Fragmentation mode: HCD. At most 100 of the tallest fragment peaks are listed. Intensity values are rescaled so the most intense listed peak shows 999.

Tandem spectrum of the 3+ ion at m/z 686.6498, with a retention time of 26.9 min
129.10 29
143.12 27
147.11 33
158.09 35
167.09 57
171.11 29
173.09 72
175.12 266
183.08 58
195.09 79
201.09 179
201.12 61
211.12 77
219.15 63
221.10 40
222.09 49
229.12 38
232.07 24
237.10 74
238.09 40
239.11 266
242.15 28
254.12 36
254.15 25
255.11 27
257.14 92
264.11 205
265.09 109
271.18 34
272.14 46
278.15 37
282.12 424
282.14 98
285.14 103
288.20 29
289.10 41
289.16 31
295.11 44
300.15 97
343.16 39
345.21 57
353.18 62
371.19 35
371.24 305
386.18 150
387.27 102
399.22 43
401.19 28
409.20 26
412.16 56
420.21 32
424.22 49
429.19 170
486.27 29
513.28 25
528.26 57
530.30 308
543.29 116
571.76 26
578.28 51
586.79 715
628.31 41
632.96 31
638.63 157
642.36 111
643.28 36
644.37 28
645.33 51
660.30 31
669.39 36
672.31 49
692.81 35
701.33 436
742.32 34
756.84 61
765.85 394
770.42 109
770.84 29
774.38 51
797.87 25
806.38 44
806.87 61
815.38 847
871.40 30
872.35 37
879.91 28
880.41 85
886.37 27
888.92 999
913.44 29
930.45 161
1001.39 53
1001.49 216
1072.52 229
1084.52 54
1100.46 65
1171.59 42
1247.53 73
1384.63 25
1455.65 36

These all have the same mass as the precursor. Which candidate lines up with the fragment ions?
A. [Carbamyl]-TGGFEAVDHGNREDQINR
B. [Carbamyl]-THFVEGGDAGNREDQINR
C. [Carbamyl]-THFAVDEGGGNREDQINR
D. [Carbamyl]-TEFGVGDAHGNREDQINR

It's B: [Carbamyl]-THFVEGGDAGNREDQINR.

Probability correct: 99%
Ion assignments:
ion	m/z
y1-NH3	158.09
y1	175.12
int(VE-CO)	201.12
int(VE)	229.12
int(QI)	242.15
a2	254.12
y4-NH3 2+	257.14
b2-H2O	264.11
y2-NH3	272.14
b2	282.12
int(HF)	285.14
y2	289.16
int(VEGG)	343.16
a3	401.19
b3	429.19
y4-NH3	513.28
b4	528.26
y4	530.30
y10-NH3 2+	578.28
y10 2+	586.79
y5-NH3	628.31
y17 3+	638.63
y5	645.33
y13-NH3 2+	692.81
y13 2+	701.33
y14-H2O 2+	756.84
y14 2+	765.85
y6	774.38
y15-H2O 2+	806.38
y15-NH3 2+	806.87
y15 2+	815.38
y16-H2O 2+	879.91
y16-NH3 2+	880.41
b8	886.37
y16 2+	888.92
y9-NH3	1084.52
y13-NH3	1384.63